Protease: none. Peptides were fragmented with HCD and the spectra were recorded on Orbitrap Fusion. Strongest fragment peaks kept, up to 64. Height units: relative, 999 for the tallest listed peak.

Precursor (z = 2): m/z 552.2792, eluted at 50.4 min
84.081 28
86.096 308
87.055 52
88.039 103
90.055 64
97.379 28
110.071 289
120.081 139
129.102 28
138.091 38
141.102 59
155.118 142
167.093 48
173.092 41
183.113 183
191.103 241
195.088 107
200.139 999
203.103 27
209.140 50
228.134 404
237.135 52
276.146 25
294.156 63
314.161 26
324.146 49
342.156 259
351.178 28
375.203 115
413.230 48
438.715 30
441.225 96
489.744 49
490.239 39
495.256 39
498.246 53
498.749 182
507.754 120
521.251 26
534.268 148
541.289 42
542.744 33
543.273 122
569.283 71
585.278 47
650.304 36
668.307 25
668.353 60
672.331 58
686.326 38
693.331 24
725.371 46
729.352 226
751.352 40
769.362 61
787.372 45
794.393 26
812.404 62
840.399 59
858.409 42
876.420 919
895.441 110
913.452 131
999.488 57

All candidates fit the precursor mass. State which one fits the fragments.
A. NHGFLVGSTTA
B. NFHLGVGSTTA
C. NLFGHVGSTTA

C = NLFGHVGSTTA.

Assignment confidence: 99%
Explained peaks: 86.10 = imm L/I; 87.06 = a1; 90.06 = y1; 110.07 = imm H; 120.08 = imm F; 167.09 = int(GH-CO); 173.09 = y2-H2O; 191.10 = y2; 195.09 = int(GH); 200.14 = a2; 203.10 = int(TT); 209.14 = int(HV-CO); 228.13 = b2; 237.14 = int(HV); 294.16 = int(GHV); 342.16 = int(FGH); 351.18 = int(GHVG); 375.20 = b3; 438.72 = y9^2; 441.23 = int(FGHV); 495.26 = y10^2; 498.75 = b10-H2O^2; 507.75 = b10^2; 541.29 = a5; 543.27 = prec-H2O^2; 569.28 = b5; 668.35 = b6; 672.33 = y7; 725.37 = b7; 729.35 = y8; 794.39 = b8-H2O; 812.40 = b8; 858.41 = y9-H2O; 876.42 = y9; 895.44 = b9-H2O; 913.45 = b9